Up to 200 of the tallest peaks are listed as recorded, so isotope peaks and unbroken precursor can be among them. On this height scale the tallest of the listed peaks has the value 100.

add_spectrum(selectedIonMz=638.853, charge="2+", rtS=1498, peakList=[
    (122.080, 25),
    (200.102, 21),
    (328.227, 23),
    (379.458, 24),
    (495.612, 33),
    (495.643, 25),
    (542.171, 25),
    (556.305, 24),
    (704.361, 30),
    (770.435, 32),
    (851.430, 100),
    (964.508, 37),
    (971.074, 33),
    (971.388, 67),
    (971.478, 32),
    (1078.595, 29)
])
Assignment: QAIIFVNSTQR (strong, 90%)
Modifications: none | Elemental formula: C56H93N17O17 | Calculated monoisotopic mass: 1275.6935 Da | Explained intensity: 38% | Bonds covered: 4 of 10 | Observed mass: 1275.691 Da
Ion assignments: 851.430 y(7)+, 964.508 y(8)+, 704.361 y(6)+, 556.305 b(5)-NH3+, 200.102 b(2)+

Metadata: Species of origin: Spironucleus salmonicida. Proteolysis was carried out with trypsin. Spectrometer: Orbitrap Fusion Lumos.